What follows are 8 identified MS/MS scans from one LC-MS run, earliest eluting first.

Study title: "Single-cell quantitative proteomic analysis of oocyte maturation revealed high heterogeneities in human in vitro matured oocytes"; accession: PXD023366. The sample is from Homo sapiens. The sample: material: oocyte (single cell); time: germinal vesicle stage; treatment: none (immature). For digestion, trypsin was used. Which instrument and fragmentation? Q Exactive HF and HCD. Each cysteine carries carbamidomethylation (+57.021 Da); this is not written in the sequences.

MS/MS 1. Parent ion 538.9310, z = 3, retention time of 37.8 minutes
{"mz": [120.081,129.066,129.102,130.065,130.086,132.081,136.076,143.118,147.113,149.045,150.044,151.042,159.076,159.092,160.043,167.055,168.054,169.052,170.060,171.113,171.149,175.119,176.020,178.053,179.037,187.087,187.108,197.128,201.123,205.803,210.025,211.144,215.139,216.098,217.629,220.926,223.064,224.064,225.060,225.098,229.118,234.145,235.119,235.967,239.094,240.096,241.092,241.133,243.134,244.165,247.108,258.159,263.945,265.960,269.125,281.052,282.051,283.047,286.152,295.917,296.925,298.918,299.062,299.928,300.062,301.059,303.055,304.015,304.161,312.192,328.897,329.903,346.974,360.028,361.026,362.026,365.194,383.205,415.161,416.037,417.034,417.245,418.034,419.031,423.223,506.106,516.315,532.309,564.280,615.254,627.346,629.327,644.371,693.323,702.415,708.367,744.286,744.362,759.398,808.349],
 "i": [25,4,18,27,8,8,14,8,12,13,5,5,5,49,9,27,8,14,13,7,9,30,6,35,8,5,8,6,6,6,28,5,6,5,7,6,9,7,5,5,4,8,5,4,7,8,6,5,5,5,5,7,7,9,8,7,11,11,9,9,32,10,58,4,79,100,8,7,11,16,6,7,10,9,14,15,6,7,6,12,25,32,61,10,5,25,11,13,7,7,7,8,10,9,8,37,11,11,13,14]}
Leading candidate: ERPPLDVDEM[+15.9949]LER
Match confidence: fairly confident
Not ruled out: n/a
PTMs: oxidation on M10 | Bond coverage: 9 of 12 | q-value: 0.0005 | Protein's organism: Homo sapiens | Order not shown by the fragments: E1-R2, P4-D6
Marked peaks:
* 175.12 = y1
* 258.16 = a2
* 269.13 = b2-NH3
* 286.15 = b2
* 304.16 = y2
* 365.19 = b3-H2O
* 383.21 = b3
* 417.25 = y3
* 564.28 = y4
* 629.33 = y5-CH4SO
* 693.32 = y5
* 708.37 = b6
* 808.35 = y6

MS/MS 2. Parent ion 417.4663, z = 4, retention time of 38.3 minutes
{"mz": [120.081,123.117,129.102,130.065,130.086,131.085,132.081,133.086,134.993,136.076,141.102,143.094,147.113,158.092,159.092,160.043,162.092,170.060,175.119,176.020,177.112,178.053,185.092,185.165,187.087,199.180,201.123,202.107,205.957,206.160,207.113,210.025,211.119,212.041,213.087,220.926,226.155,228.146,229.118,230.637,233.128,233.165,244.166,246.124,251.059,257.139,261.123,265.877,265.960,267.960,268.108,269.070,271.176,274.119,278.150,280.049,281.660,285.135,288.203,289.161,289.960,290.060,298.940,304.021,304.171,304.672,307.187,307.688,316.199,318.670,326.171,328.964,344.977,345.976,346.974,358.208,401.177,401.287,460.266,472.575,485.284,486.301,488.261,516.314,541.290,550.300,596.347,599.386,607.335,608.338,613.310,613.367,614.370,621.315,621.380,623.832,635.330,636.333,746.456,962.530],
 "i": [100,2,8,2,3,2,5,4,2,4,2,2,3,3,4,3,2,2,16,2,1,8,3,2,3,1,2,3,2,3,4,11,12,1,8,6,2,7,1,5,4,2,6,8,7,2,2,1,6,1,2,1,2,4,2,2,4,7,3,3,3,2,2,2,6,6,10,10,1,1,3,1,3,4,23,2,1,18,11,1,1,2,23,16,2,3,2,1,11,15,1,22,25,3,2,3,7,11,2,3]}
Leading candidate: FSWFHSEFLKNPK
Match confidence: confident
Not ruled out: n/a
PTMs: none | Bond coverage: 9 of 12 | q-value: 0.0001 | Protein's organism: Homo sapiens | Order not shown by the fragments: F1-W3, S6-E7
Marked peaks:
* 120.08 = imm(F)
* 129.10 = y1-H2O
* 130.09 = y1-NH3
* 147.11 = y1
* 159.09 = imm(W)
* 207.11 = a2
* 226.16 = y2-H2O
* 244.17 = y2
* 358.21 = y3
* 486.30 = y4
* 541.29 = y9-H2O++
* 550.30 = y9++
* 599.39 = y5
* 623.83 = y10++
* 746.46 = y6
* 962.53 = y8

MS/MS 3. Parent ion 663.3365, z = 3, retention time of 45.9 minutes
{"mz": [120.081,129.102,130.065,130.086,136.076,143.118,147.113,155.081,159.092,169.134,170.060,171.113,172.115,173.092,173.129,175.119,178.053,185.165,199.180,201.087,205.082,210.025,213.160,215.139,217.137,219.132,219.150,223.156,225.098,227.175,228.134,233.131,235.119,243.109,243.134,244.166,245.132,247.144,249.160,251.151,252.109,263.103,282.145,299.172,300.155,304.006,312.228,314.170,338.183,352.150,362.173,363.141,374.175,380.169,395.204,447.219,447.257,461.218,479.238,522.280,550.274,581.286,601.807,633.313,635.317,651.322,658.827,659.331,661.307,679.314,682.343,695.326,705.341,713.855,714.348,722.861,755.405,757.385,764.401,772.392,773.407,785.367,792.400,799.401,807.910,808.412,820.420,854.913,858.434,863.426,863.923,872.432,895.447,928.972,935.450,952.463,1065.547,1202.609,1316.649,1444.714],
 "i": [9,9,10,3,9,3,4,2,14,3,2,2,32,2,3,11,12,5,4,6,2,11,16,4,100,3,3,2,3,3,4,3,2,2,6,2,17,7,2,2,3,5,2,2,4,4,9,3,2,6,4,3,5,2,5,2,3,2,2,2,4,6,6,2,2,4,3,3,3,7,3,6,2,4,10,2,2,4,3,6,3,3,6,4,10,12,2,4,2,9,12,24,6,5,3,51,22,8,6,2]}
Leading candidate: MIEAVQNHIGSLNWGYR
Match confidence: confident
Not ruled out: n/a
PTMs: none | Bond coverage: 16 of 16 | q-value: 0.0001 | Protein's organism: Homo sapiens | Order not shown by the fragments: none
Marked peaks:
* 136.08 = imm(Y)
* 143.12 = int AV-CO
* 159.09 = imm(W)
* 171.11 = int AV
* 173.09 = int EA-CO
* 175.12 = y1
* 201.09 = int EA
* 215.14 = int IE-CO
* 217.14 = a2
* 223.16 = int HI-CO
* 228.13 = int VQ
* 243.11 = int QN
* 243.13 = int IE
* 245.13 = b2
* 251.15 = int HI
* 252.11 = int NH
* 282.15 = int EAV-H2O
* 299.17 = int AVQ
* 300.16 = int EAV
* 314.17 = int IEA
* 338.18 = y2
* 374.18 = b3
* 380.17 = int QNH
* 395.20 = y3
* 479.24 = int VQNH
* 581.29 = y4
* 601.81 = y10++
* 658.83 = y11++
* 659.33 = y11++ 13C
* 695.33 = y5
* 713.86 = y12-H2O++
* 714.35 = y12-NH3++
* 722.86 = y12++
* 772.39 = y13++
* 799.40 = y14-NH3++
* 807.91 = y14++
* 808.41 = y6
* 863.43 = y15-H2O++
* 863.92 = y15-NH3++
* 872.43 = y15++
* 895.45 = y7
* 928.97 = y16++
* 952.46 = y8
* 1065.55 = y9
* 1202.61 = y10
* 1316.65 = y11
* 1444.71 = y12

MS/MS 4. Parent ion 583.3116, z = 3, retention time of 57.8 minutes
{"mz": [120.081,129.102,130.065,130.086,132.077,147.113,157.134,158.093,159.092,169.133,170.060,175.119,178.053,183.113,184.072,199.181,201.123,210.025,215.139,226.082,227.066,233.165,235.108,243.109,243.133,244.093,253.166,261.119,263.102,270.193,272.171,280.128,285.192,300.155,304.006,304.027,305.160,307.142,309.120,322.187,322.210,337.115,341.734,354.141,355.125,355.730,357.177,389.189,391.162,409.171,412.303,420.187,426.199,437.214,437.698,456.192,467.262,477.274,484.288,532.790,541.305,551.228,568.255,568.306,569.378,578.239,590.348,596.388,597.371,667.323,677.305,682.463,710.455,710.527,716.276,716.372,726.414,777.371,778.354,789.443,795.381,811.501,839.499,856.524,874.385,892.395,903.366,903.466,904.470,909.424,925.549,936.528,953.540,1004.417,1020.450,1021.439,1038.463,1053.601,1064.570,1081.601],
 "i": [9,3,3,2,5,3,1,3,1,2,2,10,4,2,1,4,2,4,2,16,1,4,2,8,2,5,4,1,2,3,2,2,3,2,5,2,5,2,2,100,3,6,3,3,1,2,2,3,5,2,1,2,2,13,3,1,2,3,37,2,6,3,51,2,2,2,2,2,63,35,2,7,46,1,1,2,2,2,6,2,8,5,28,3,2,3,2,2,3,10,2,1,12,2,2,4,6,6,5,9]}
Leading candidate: IRVDIIENQVMDFR
Match confidence: confident
Not ruled out: n/a
PTMs: none | Bond coverage: 11 of 13 | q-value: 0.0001 | Protein's organism: Homo sapiens | Order not shown by the fragments: I1-R2, V3-D4
Marked peaks:
* 120.08 = imm(F)
* 158.09 = y1-NH3
* 175.12 = y1
* 215.14 = int IE-CO
* 226.08 = int EN-H2O
* 235.11 = int DF-CO
* 243.11 = int NQ
* 243.13 = int IE
* 244.09 = int EN
* 253.17 = b2-NH3
* 263.10 = int DF
* 270.19 = b2
* 305.16 = y2-NH3
* 322.19 = y2
* 355.73 = b6++
* 357.18 = int IEN
* 389.19 = y6-H2O++
* 420.19 = y3-NH3
* 437.21 = y3
* 467.26 = b4-NH3
* 477.27 = b8++
* 484.29 = b4
* 532.79 = b9-NH3++
* 541.31 = b9++
* 551.23 = y4-NH3
* 568.26 = y4
* 569.38 = a5
* 597.37 = b5
* 667.32 = y5
* 682.46 = a6
* 710.46 = b6
* 777.37 = y6-H2O
* 778.35 = y6-NH3
* 795.38 = y6
* 811.50 = a7
* 839.50 = b7
* 892.40 = y7-NH3
* 909.42 = y7
* 925.55 = a8
* 953.54 = b8
* 1020.45 = y8-H2O
* 1021.44 = y8-NH3
* 1038.46 = y8
* 1053.60 = a9
* 1064.57 = b9-NH3
* 1081.60 = b9

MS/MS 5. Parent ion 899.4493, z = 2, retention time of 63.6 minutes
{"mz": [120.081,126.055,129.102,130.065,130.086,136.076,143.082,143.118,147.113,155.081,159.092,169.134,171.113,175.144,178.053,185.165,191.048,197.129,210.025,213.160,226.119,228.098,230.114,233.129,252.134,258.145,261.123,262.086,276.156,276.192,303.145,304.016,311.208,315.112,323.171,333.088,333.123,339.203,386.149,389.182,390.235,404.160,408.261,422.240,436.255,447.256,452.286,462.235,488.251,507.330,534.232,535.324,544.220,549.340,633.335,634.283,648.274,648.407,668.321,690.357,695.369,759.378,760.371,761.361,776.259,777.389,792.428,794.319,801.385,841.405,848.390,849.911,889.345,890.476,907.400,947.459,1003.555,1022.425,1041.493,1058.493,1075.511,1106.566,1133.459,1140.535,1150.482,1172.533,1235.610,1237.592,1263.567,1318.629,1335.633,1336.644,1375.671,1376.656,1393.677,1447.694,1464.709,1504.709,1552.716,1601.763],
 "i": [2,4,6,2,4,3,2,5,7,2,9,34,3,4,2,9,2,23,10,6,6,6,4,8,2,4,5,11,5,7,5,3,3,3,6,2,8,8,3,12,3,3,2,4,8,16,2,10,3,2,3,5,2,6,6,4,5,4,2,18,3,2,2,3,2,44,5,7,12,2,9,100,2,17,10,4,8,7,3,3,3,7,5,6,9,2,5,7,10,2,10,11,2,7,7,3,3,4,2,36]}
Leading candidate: VPPGALIQDICGDWEK
Match confidence: confident
Not ruled out: n/a
PTMs: only the fixed ones | Bond coverage: 14 of 15 | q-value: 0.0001 | Protein's organism: Homo sapiens | Order not shown by the fragments: G12-D13
Marked peaks:
* 129.10 = y1-H2O
* 130.09 = y1-NH3
* 147.11 = y1
* 155.08 = int PG
* 159.09 = imm(W)
* 169.13 = a2
* 197.13 = b2
* 226.12 = int PGA
* 252.13 = int PPG
* 258.15 = y2-H2O
* 276.16 = y2
* 323.17 = int PPGA
* 333.09 = int CGD
* 339.20 = int PGAL
* 422.24 = b5
* 436.26 = int PPGAL
* 452.29 = int PGALI
* 462.24 = y3
* 507.33 = a6
* 535.32 = b6
* 549.34 = int PPGALI
* 634.28 = y5
* 648.41 = b7
* 794.32 = y6
* 801.39 = y14++
* 841.41 = y15-NH3++
* 849.91 = y15++
* 907.40 = y7
* 1022.43 = y8
* 1133.46 = y9-NH3
* 1150.48 = y9
* 1263.57 = y10
* 1376.66 = y11
* 1447.69 = y12
* 1504.71 = y13
* 1601.76 = y14

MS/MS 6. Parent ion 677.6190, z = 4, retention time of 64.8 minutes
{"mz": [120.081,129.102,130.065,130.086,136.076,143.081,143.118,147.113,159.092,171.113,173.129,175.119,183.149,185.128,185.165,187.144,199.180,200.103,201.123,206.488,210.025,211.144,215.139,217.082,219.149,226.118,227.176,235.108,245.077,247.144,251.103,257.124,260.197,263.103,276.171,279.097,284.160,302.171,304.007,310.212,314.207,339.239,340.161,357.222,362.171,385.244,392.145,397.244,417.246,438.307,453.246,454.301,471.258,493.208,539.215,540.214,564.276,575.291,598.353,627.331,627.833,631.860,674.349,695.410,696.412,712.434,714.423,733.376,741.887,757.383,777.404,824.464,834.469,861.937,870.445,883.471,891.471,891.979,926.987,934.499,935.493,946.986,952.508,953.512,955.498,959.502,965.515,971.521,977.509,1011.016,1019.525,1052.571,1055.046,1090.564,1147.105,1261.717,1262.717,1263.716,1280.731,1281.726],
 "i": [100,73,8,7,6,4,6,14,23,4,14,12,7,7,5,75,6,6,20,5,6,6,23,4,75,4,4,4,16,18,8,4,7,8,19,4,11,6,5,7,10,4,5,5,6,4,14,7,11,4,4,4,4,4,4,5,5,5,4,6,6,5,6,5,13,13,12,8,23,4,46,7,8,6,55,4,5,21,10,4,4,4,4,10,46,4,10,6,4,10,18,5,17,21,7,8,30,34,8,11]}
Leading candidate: TLSLLAAQGLWAQTSVLHREDLER
Match confidence: confident
Not ruled out: n/a
PTMs: none | Bond coverage: 14 of 23 | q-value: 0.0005 | Protein's organism: Homo sapiens | Order not shown by the fragments: T1-L2, Q13-T14, S15-D21, L22-E23
Marked peaks:
* 159.09 = imm(W)
* 175.12 = y1
* 187.14 = a2
* 215.14 = b2
* 257.12 = int AQG
* 284.16 = b3-H2O
* 302.17 = b3
* 314.21 = int LSL
* 385.24 = int SLLA
* 397.24 = b4-H2O
* 417.25 = y3
* 627.33 = y10++
* 627.83 = y10++ 13C
* 733.38 = y12-NH3++
* 741.89 = y12++
* 777.40 = y13++
* 861.94 = y14-NH3++
* 870.45 = y14++
* 926.99 = y15++
* 946.99 = y16-NH3++
* 955.50 = y16++
* 1011.02 = y17-NH3++
* 1019.53 = y17++
* 1055.05 = y18++
* 1090.56 = y19++
* 1147.11 = y20++

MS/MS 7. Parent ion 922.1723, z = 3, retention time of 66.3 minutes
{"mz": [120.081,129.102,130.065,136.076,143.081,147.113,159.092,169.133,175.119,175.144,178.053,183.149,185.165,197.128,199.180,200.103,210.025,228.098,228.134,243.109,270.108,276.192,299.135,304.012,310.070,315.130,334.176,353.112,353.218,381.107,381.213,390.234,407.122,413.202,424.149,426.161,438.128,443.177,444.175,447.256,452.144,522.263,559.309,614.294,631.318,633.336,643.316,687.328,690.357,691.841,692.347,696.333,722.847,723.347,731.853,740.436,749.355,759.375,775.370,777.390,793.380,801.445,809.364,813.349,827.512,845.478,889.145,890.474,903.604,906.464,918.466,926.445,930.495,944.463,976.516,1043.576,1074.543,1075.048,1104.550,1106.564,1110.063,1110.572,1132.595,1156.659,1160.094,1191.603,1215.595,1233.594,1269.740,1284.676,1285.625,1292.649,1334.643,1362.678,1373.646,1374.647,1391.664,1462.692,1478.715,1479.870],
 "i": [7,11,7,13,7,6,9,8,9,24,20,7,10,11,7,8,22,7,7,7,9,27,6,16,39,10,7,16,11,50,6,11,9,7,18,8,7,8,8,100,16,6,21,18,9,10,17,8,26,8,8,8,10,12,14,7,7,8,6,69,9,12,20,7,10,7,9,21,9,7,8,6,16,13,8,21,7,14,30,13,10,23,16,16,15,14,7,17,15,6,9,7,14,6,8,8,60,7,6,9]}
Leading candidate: VPSEESTTLVQNPLLLLENKPSVEK
Match confidence: fairly confident
Not ruled out: n/a
PTMs: none | Bond coverage: 12 of 24 | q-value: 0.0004 | Protein's organism: Homo sapiens | Order not shown by the fragments: S3-E4, E5-L9, V10-N12, P13-L14, N19-K20, P21-E24
Marked peaks:
* 129.10 = y1-H2O
* 147.11 = y1
* 169.13 = a2
* 197.13 = b2
* 413.20 = b4
* 559.31 = y5
* 740.44 = y13++
* 801.45 = y7
* 889.15 = y24+++
* 926.45 = b9-H2O
* 930.50 = y8
* 944.46 = b9
* 1043.58 = y9
* 1156.66 = y10
* 1269.74 = y11
* 1284.68 = y23++
* 1285.63 = b12
* 1479.87 = y13

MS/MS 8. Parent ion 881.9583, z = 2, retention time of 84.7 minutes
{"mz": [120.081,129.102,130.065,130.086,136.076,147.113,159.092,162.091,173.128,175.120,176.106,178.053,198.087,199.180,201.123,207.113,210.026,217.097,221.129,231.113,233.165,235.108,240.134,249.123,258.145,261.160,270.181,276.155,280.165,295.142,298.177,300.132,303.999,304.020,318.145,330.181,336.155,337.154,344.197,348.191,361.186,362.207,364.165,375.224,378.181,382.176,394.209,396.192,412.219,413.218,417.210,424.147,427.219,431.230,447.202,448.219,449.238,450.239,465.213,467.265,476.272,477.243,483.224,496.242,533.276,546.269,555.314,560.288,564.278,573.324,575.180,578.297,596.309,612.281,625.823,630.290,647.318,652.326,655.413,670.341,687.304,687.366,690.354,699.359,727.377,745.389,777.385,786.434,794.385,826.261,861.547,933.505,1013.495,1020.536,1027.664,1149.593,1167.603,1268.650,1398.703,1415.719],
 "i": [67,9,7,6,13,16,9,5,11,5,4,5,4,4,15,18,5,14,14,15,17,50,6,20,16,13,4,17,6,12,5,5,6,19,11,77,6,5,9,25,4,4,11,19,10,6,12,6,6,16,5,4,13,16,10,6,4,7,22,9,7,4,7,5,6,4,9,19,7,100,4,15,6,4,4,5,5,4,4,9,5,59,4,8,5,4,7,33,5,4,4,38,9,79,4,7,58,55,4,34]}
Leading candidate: FSIFTFSFVNPTVEK
Match confidence: confident
Not ruled out: n/a
PTMs: none | Bond coverage: 13 of 14 | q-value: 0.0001 | Protein's organism: Homo sapiens | Order not shown by the fragments: F1-S2
Marked peaks:
* 120.08 = imm(F)
* 129.10 = y1-H2O
* 130.09 = y1-NH3
* 147.11 = y1
* 173.13 = int SI-CO
* 201.12 = int SI
* 207.11 = a2
* 217.10 = b2-H2O
* 221.13 = int FT-CO
* 231.11 = int FT-H2O
* 233.17 = int IF-CO
* 235.11 = b2
* 249.12 = int FT
* 258.15 = y2-H2O
* 261.16 = int IF
* 276.16 = y2
* 280.17 = int PTV-H2O
* 298.18 = int PTV
* 318.15 = int TFS-H2O
* 330.18 = b3-H2O
* 336.16 = int TFS
* 344.20 = int IFT-H2O
* 348.19 = b3
* 361.19 = int FVN
* 362.21 = int IFT
* 364.17 = int FSF-H2O
* 375.22 = y3
* 378.18 = int FTF-H2O
* 382.18 = int FSF
* 396.19 = int FTF
* 412.22 = int VNPT
* 427.22 = int PTVE
* 448.22 = int SFVN
* 449.24 = int SIFT
* 476.27 = y4
* 483.22 = int FTFS
* 555.31 = y5-H2O
* 573.32 = y5
* 578.30 = b5-H2O
* 596.31 = b5
* 625.82 = y11-H2O++
* 670.34 = y6-NH3
* 687.37 = y6
* 699.36 = y12-H2O++
* 786.43 = y7
* 933.51 = y8
* 1020.54 = y9
* 1149.59 = y10-H2O
* 1167.60 = y10
* 1268.65 = y11
* 1398.70 = y12-NH3
* 1415.72 = y12